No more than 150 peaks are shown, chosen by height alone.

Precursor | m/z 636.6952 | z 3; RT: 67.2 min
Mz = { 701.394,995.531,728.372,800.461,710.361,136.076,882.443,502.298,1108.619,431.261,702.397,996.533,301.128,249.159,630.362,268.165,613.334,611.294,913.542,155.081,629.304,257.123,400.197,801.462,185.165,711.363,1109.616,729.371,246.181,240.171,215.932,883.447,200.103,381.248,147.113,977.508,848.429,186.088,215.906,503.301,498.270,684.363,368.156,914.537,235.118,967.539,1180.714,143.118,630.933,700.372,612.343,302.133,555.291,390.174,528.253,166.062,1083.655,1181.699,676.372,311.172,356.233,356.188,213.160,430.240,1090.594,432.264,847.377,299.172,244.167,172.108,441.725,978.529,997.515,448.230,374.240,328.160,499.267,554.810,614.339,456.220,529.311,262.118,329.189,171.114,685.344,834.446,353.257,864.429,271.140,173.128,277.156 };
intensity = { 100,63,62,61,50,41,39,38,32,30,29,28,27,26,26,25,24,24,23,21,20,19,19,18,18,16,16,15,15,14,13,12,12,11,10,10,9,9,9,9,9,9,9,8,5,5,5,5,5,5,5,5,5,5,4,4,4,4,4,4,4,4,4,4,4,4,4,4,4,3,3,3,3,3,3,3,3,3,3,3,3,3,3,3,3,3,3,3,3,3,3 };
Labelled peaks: 147.113 [y1+]; 246.181 [y2+]; 374.240 [y3+]; 431.261 [y4+]; 502.298 [y5+]; 630.362 [y6+]; 701.394 [y7+]; 800.461 [y8+]; 913.542 [y9+]; 1083.655 [y11+]; 1180.714 [y12+]; 301.128 [b2+]; 400.197 [b3+]; 528.253 [b4+]; 629.304 [b5+]; 728.372 [b6+]; 882.443 [b8+]; 441.725 [b8++]; 995.531 [b9+]; 498.270 [b9++]; 1108.619 [b10+]; 554.810 [b10++]; 613.334 [y6-NH3+]; 684.363 [y7-NH3+]; 611.294 [b5-H2O+]; 710.361 [b6-H2O+]; 864.429 [b8-H2O+]; 977.508 [b9-H2O+]; 1090.594 [b10-H2O+]; 967.539 [a9+]; 143.118 [internal-GL-CO]; 155.081 [internal-PG]; 171.114 [internal-GL]; 172.108 [internal-AQ-CO]; 185.165 [internal-LV-CO]; 186.088 [internal-GQ]; 200.103 [internal-AQ]; 213.160 [internal-LV]; 257.123 [internal-QAG]; 268.165 [internal-PGL]; 271.140 [internal-AQA]; 299.172 [internal-VAQ]; 328.160 [internal-AQAG]; 381.248 [internal-PGLL]; 136.076 [Imm-Y]; 302.133 [b2+ isotope]; 432.264 [y4+ isotope]; 503.301 [y5+ isotope]; 614.339 [y6-NH3+ isotope]; 702.397 [y7+ isotope]; 711.363 [b6-H2O+ isotope]; 729.371 [b6+ isotope]; 801.462 [y8+ isotope]; 883.447 [b8+ isotope]; 914.537 [y9+ isotope]; 996.533 [b9+ isotope]; 1109.616 [b10+ isotope]
Proposed sequence: YHVQTVPGLLVAQAGQVK
Confidence in the match: confident, 99%
Close rivals: n/a
Mods: none; Precursor mass error: +0.5 ppm; Neutral mass: 1907.064 Da; Order taken from the database: Y1-H2

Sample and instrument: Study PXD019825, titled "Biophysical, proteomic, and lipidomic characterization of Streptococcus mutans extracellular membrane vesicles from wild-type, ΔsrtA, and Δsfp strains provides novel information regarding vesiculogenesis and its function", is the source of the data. The analysed material came from Streptococcus mutans serotype C. Recorded for this sample: material: cytoplasmic membrane; medium: Terleckyj defined medium; genotype: sfp deletion. For digestion, trypsin was used. What were the spectra measured on? Q Exactive HF.